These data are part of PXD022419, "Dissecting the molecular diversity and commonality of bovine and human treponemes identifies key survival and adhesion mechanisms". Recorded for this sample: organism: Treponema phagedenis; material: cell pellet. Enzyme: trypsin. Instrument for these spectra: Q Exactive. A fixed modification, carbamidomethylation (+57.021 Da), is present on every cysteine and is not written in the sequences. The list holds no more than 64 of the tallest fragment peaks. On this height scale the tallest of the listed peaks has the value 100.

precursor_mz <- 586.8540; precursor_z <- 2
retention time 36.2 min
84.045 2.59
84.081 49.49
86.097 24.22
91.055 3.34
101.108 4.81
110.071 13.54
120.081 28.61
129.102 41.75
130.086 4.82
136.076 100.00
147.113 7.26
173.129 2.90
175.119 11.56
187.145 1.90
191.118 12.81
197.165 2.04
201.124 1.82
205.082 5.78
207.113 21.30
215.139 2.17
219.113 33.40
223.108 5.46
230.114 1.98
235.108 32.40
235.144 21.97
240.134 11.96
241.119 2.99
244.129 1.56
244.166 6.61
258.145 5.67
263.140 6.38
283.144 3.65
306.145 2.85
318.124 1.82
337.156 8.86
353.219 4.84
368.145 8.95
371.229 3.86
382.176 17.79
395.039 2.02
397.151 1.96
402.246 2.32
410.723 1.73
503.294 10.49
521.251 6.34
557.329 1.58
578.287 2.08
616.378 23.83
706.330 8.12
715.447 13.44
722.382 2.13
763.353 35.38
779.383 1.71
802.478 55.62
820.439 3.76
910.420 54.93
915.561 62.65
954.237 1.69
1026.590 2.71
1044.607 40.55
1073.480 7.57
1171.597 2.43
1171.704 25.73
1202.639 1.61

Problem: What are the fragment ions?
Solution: y1 +R 175.12, y3 +LN 402.25, y4 +T 503.29, y5 +I 616.38, y6 +V 715.45, y7 +S 802.48, y8 +I 915.56, y9 +E 1044.61, b2 +KE 258.15, b3 +I 371.23, b5 +SV 557.33, y9-H2O 1026.59, b2-H2O 240.13, b2-NH3 241.12, b3-H2O 353.22, a1 101.11, imm E-H2O 84.05, imm K-NH3 84.08, imm L/I 86.10

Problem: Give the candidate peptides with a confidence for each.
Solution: {"KEISVITLNR": "99%"}
Probable co-eluting peptide: VYFGGQSVCR, charge 2, m/z 586.78; its peaks: b2 263.14, y4 521.25, y6 706.33, y7 763.35, y8 910.42, y9 1073.48